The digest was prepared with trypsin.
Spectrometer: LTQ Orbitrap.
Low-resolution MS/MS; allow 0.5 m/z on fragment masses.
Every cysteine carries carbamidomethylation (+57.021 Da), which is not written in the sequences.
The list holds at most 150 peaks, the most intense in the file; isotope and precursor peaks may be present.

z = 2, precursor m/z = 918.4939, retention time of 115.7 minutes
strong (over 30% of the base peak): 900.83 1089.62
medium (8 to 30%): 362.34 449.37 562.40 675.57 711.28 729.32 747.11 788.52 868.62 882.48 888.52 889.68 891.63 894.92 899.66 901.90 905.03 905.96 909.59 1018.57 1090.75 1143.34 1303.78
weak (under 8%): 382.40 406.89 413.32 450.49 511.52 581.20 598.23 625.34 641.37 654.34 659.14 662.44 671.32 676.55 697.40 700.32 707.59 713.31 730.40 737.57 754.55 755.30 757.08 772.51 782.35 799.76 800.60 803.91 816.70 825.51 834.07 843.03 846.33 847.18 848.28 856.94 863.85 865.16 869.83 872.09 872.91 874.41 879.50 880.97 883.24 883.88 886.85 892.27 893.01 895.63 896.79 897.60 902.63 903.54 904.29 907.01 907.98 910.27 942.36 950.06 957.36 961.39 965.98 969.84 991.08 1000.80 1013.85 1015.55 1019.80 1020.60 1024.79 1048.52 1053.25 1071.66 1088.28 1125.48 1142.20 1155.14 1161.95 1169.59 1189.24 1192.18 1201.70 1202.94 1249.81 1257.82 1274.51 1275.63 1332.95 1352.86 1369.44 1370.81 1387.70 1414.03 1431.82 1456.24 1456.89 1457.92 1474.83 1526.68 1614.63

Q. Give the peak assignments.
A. 362.34: y4, 449.37: y5, 562.40: y6, 675.57: y7, 788.52: y8, 889.68: y9, 1018.57: y10, 1089.62: y11, 1303.78: y13, 1431.82: y14, 1387.70: b13, 1474.83: b14, 1071.66: y11-H2O, 729.32: b7-H2O, 800.60: b8-H2O, 1456.89: b14-H2O, 909.59: precursor-H2O^2+, 450.49: y5 M+1, 676.55: y7 M+1, 1090.75: y11 M+1

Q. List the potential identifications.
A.
  SVSMQTIAETIILSSAGK | 0.99

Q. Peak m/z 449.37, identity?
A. m/z: 449.37 | Ion: y5 | Description: the last 5 residues (SSAGK), charge 1+

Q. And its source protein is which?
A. Mediator of RNA polymerase II transcription subunit 18 (SRB5, P32585), residues 179 to 196.

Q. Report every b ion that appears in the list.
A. b13 and b14.

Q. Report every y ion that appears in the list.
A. y4, y5, y6, y7, y8, y9, y10, y11, y13 and y14.